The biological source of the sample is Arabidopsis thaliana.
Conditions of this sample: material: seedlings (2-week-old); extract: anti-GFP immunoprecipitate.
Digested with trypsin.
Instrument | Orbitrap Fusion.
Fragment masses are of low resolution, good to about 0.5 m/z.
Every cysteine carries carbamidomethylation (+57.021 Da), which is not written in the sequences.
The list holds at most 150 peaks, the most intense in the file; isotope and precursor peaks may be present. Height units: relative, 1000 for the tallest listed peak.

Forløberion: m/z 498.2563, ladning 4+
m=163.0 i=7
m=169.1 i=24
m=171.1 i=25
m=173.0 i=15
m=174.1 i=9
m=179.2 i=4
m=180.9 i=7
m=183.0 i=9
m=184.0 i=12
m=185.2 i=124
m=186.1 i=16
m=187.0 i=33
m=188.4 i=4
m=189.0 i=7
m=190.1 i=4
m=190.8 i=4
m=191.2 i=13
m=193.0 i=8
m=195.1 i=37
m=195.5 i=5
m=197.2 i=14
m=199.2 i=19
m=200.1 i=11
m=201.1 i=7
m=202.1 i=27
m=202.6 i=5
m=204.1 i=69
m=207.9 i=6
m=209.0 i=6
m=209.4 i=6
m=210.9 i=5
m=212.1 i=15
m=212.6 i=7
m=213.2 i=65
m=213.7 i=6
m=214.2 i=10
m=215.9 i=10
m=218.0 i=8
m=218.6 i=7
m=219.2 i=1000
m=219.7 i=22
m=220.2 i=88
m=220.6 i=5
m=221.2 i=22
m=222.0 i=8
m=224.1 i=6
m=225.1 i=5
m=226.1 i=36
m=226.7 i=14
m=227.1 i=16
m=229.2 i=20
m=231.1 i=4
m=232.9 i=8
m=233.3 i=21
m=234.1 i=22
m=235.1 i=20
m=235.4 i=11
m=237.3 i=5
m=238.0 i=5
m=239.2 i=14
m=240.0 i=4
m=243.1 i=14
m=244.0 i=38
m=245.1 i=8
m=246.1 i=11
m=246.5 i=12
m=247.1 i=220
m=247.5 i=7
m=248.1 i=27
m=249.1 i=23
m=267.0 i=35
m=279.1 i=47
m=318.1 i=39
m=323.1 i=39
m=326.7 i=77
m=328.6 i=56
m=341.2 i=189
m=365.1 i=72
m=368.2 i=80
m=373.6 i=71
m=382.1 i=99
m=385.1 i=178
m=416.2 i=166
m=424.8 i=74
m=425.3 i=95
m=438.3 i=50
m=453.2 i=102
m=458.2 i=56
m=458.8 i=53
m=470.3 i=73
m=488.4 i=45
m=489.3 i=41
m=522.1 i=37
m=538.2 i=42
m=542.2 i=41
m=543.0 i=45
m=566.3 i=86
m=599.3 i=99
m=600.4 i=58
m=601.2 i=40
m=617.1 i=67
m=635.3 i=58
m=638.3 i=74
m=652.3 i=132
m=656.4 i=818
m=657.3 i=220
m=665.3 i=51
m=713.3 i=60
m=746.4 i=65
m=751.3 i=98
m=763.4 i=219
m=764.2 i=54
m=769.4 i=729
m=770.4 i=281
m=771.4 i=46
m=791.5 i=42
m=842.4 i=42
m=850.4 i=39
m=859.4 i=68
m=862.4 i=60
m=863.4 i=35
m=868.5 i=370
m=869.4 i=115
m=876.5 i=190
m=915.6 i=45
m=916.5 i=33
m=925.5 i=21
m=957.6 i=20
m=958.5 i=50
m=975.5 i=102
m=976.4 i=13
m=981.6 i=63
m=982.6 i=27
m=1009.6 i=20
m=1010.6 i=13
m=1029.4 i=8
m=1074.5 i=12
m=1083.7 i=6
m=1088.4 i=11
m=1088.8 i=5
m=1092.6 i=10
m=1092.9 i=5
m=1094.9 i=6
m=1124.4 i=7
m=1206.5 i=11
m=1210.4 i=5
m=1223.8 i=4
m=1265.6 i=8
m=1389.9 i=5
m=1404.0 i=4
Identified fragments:
204.1 → y2 +GK
341.2 → y3 +H
171.1 → y3 2+
470.3 → y4 +E
599.3 → y5 +E
656.4 → y6 +G
328.6 → y6 2+
769.4 → y7 +L
385.1 → y7 2+
868.5 → y8 +V
981.6 → y9 +L
247.1 → b2 +FV
1009.6 → b8
453.2 → y4-NH3
638.3 → y6-H2O
751.3 → y7-H2O
850.4 → y8-H2O
229.2 → b2-H2O
219.2 → a2
382.1 → a3
657.3 → y6 iso1
770.4 → y7 iso1
869.4 → y8 iso1
982.6 → y9 iso1
1010.6 → b8 iso1
Ranking:
1) FVYDKNNQLVLGEEHGK, probability 0.99
Modifications: none | Molecular formula: C89H136N24O28 | Calculated mass: 1988.9956 Da | Share of listed intensity explained: 55% | Observed mass: 1988.996 Da | Order not shown by the fragments: F1-V2, Y3-Q8, G16-K17